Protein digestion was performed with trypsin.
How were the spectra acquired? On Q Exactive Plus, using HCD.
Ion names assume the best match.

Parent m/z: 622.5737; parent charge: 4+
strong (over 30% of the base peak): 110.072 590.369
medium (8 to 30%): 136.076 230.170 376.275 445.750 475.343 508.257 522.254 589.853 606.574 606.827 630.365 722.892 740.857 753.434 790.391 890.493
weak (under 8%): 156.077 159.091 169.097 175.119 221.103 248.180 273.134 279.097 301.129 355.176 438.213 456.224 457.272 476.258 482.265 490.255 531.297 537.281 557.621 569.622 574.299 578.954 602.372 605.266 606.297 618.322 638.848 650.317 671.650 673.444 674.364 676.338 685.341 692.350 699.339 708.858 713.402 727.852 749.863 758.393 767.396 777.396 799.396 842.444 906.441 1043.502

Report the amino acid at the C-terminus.
K, that is, lysine.

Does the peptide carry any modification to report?
Yep: a TMT 6/10/11-plex tag on the N-terminus, oxidation on M5 and a TMT 6/10/11-plex tag on K17.

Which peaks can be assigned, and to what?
{"110.072": "Imm-H", "590.369": "y3", "753.434": "y4", "475.343": "y2", "376.275": "y1", "722.892": "y10(2+)", "445.750": "y5(2+)", "740.857": "b11-H2O(2+)", "606.827": "parent-CH4SO(4+) 13C", "606.574": "parent-CH4SO(4+)", "136.076": "Imm-Y", "790.391": "b12-H2O(2+)", "522.254": "b7(2+)", "230.170": "cleaved tag", "890.493": "y5", "630.365": "b4", "842.444": "b6-CH4SO", "906.441": "b6", "777.396": "b5", "799.396": "b12(2+)", "749.863": "b11(2+)", "531.297": "b3", "699.339": "b10(2+)", "606.297": "b9(2+)", "578.954": "b13(3+)", "671.650": "b15(3+)", "638.848": "y8(2+)", "602.372": "a4", "456.224": "int(PAWT)", "301.129": "int(HY)", "159.091": "Imm-W", "169.097": "int(PA)", "713.402": "b5-CH4SO", "355.176": "int(PAW)", "1043.502": "b7", "674.364": "y9(2+)", "618.322": "parent-NH3(4+)", "692.350": "int(PAWTVH)", "273.134": "int(HY-CO)", "482.265": "y10(3+)", "279.097": "int(YD)"}

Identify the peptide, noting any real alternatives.
1) [TMT6plex]-EATVM[Oxidation]EHPAWTVHYDVK[TMT6plex]: very strong, 99%